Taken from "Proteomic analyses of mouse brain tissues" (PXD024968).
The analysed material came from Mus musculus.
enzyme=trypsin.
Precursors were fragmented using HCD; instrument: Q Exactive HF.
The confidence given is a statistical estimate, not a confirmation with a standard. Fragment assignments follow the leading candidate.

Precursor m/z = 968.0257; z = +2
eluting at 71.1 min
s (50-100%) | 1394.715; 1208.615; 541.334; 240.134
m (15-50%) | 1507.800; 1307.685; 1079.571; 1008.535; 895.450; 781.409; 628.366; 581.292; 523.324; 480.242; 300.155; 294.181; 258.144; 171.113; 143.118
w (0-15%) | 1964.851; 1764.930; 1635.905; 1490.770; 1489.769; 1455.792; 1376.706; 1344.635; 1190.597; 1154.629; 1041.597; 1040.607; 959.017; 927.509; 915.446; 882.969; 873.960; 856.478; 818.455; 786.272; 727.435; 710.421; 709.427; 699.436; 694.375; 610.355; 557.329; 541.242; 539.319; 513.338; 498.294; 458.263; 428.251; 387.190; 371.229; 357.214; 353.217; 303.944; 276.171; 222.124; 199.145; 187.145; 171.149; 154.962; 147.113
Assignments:
147.113,y(1) +K
294.181,y(2) +F
480.242,y(4) +GE
581.292,y(5) +T
694.375,y(6) +L
781.409,y(7) +S
895.450,y(8) +N
1008.535,y(9) +L
1079.571,y(10) +A
1208.615,y(11) +E
1307.685,y(12) +V
1394.715,y(13) +S
1507.800,y(14) +L
1635.905,y(15) +K
818.455,y(15)^2
1764.930,y(16) +E
882.969,y(16)^2
171.113,b(2) +AV
300.155,b(3) +E
428.251,b(4) +K
541.334,b(5) +L
628.366,b(6) +S
727.435,b(7) +V
856.478,b(8) +E
927.509,b(9) +A
1040.607,b(10) +L
1455.792,b(14)
276.171,y(2)-H2O
1190.597,y(11)-H2O
1376.706,y(13)-H2O
1490.770,y(14)-NH3
873.960,y(16)-H2O^2
523.324,b(5)-H2O
610.355,b(6)-H2O
709.427,b(7)-H2O
143.118,a(2)
513.338,a(5)
699.436,a(7)
959.017,precursor-H2O^2
240.134,int(EK-H2O)
258.144,int(EK)
353.217,int(EKL-H2O)
357.214,int(VEK)
371.229,int(EKL)
387.190,int(SVEA)
458.263,int(EKLS)
Hits: {"AVEKLSVEALNSLTGEFK": "high"}
Molecular formula: C86H143N21O29
Theoretical neutral mass: 1934.0361 Da
Precursor mass error: +0.4 ppm
Bonds covered: 15 of 17
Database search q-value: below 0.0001
Protein's organism: Mus musculus